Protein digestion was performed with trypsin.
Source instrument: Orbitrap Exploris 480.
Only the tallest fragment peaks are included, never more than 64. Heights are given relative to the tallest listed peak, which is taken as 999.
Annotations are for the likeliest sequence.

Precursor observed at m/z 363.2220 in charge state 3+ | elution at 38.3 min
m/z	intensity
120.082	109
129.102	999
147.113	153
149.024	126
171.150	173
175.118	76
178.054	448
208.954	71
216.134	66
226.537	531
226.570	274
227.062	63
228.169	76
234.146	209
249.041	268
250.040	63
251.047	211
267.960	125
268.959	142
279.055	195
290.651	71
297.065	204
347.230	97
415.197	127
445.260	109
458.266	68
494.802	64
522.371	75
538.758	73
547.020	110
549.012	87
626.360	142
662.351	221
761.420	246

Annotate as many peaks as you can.
147.113 = y1+; 234.146 = y2+; 347.230 = y3+; 662.351 = y5+; 761.420 = y6+; 445.260 = y7++; 494.802 = y8++; 129.102 = y1-H2O+; 216.134 = y2-H2O+; 458.266 = y4-H2O+; 171.150 = a2+; 415.197 = int. VWE

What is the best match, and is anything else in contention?
VVKVWELSK
Certainty: 0.99

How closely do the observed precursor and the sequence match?
Theory gives m/z 363.2219; the error is then +0.4 ppm.

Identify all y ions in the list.
y1, y2, y3, y5, y6, y7 and y8.

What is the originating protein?
Guanine nucleotide binding protein beta subunit (DAEQUDRAFT_723265, A0A165SJR9, Daedalea quercina), residues 172 to 180 (not unique: other genes encoding it, 1).

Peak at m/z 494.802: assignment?
The ion at m/z 494.802 is y8++, corresponding to the last 8 residues (VKVWELSK), charge 2+.